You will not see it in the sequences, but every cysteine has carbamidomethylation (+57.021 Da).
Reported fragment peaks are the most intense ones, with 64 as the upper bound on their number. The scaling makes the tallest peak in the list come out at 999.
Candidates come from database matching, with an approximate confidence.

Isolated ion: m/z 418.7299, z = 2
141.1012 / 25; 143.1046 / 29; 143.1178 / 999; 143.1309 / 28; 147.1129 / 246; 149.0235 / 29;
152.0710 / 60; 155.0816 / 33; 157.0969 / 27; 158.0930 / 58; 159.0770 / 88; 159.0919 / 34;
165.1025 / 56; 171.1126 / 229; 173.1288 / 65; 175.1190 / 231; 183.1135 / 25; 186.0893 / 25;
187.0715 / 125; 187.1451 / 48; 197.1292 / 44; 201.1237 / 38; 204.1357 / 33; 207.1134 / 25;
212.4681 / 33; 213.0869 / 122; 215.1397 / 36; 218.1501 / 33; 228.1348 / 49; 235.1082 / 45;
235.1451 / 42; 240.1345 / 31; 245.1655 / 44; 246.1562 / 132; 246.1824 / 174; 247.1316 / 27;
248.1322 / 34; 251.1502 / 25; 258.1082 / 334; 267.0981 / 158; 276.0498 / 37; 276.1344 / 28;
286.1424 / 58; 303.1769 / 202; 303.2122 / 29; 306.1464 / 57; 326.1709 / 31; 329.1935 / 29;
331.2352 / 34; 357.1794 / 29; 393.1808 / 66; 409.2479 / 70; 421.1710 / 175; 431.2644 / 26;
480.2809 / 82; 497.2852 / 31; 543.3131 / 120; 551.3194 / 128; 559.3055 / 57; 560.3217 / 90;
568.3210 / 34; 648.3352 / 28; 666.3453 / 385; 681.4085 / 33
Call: GLDAAYVK
Posterior probability: 0.99
Alternative assignments: none
Elemental formula: C38H61N9O12; Precursor error: +1.5 ppm; Intensity explained: 57%; Bond coverage: 6 of 7; Organism: Rattus norvegicus
Interpreted peaks: a2 (143.12), y6 (666.35), DAA internal (258.11), y1 (147.11), b2 (171.11), DAAY internal (421.17), y2 (246.18), y5 (551.32), DA internal (187.07), DA-CO internal (159.08), y4 (480.28), y3 (409.25), b3 (286.14), AAY internal (306.15), AY internal (235.11), b4 (357.18), y6-H2O (648.34), AY-CO internal (207.11)

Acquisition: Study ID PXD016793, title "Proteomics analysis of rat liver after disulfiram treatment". The sample comes from Rattus norvegicus. Protease: trypsin. The instrument was Q Exactive, and the fragmentation method was HCD.